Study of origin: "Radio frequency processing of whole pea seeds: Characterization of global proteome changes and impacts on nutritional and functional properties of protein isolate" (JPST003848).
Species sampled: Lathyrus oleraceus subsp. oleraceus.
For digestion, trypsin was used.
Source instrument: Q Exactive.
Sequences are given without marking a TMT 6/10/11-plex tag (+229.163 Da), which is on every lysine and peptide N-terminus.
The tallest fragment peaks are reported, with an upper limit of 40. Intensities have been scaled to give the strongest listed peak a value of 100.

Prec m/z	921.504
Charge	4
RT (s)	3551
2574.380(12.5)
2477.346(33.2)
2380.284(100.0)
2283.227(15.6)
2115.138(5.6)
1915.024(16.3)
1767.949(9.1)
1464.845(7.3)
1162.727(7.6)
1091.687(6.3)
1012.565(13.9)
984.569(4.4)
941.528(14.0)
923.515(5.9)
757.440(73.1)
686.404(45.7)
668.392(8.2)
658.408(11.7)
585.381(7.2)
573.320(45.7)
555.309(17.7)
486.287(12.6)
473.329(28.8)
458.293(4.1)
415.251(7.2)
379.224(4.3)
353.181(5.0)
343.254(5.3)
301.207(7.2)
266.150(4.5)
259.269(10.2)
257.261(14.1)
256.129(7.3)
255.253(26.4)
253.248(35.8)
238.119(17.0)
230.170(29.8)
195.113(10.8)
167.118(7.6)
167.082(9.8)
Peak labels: 167.12 internal PP-CO, 195.11 internal PP, 230.17 cleaved tag, 238.12 internal APS-H2O, 256.13 internal APS, 266.15 internal APP, 301.21 b1, 353.18 internal PSAP, 415.25 b2, 458.29 a3, 473.33 y2, 486.29 b3, 555.31 b4-H2O, 573.32 b4, 658.41 a5, 668.39 b5-H2O, 686.40 b5, 757.44 b6, 923.52 b8-H2O, 941.53 b8, 984.57 a9, 1012.57 b9, 1091.69 y6, 1162.73 y7, 1464.85 y10, 1767.95 y13, 1915.02 y14, 2115.14 y16, 2283.23 y18, 2380.28 y19, 2477.35 y20, 2574.38 y21
First choice: ANASIAPSAPPPPPASLFSSESSQASSSKPK [0.99]
Modifications: only the fixed ones | Chemical formula: C154[13C]12H267N38[15N]3O52 | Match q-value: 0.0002 | Source protein: Adenylyl cyclase-associated protein (KIW84_074285, A0A9D5A099) | Location: 222-252 | Organism: Pisum sativum | Neutral mass: 3681.987 Da